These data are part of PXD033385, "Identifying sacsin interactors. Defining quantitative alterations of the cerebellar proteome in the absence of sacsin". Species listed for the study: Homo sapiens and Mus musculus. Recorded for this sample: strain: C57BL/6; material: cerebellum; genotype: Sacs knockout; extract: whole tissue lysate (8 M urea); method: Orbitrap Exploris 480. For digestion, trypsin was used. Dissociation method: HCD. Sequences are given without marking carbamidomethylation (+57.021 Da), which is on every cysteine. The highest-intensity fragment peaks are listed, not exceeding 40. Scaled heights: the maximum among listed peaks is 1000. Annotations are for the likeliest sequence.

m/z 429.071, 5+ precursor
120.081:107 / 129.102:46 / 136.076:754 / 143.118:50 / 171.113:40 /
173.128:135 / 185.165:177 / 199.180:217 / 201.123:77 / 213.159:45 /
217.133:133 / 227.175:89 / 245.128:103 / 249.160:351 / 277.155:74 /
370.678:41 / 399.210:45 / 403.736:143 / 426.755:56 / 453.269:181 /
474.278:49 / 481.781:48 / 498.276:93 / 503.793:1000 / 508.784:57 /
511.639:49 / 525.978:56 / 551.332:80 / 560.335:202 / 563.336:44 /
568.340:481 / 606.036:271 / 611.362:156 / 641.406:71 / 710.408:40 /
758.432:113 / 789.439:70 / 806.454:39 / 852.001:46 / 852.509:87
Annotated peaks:
m/z 641.406: y(5)
m/z 852.509: y(7) +PN
m/z 426.755: y(7)++
m/z 710.408: y(12)++
m/z 511.639: y(13)+++ +L
m/z 852.001: y(15)++ +GL
m/z 568.340: y(15)+++
m/z 606.036: y(16)+++ +L
m/z 227.175: b(2) +II
m/z 129.102: y(1)-H2O
m/z 758.432: y(13)-NH3++
m/z 199.180: a(2)
Best candidate: IIVLGLLPRGEKPNPLRQK, probability 0.90
Modified residues: none | Monoisotopic mass: 2140.3208 Da | Intensity explained: 26% | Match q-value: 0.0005 | Observed mass: 2140.319 Da | Stretches of unproven order: G5-L6, P8-K12, P13-N14, P15-K19